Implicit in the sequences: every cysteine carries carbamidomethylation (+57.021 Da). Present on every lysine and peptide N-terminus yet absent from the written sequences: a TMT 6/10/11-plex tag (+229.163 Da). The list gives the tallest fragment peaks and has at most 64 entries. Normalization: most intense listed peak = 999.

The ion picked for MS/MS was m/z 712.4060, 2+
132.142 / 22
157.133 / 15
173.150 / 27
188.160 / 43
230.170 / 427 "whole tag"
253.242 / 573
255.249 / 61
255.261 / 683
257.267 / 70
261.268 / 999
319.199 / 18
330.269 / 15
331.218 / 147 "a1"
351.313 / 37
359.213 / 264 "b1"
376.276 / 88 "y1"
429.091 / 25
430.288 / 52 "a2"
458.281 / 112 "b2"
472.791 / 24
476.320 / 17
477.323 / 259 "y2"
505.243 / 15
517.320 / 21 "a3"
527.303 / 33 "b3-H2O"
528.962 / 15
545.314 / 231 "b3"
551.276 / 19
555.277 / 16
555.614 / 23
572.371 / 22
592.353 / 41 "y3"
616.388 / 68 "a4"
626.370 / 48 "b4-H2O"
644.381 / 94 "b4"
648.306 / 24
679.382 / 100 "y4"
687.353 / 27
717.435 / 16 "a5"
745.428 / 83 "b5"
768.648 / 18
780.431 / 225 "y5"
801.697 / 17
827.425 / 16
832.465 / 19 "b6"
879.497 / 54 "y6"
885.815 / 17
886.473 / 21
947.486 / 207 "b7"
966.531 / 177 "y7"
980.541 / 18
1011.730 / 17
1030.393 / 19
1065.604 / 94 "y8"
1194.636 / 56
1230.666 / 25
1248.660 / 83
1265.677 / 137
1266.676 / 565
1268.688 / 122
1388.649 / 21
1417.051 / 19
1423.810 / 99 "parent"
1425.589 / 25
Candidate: EVSVTSN[Deamidated]TK
Certainty: secure
Other possibilities: nothing close
Chemical formula: C55[13C]8H108N12[15N]2O22 | Theoretical neutral mass: 1422.7972 Da | Precursor error: +0.2 ppm | Bond coverage: 8 of 8 | Source protein: Malate dehydrogenase, cytoplasmic (MGAL_10B021662, A0A8B6C578) | Observed mass: 1422.797 Da

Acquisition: The sample material stems from Mytilus galloprovincialis. Recorded for this sample: run type: fraction series; material: gills; mixed conditions: control, solvent control (acetone) and TDCPP 10 µg/L at 7 and 28 days; extract: high pH reversed-phase peptide fraction; fraction: fraction 3. The digesting enzyme was trypsin. The mass spectrometer used for acquisition was LTQ Orbitrap Elite.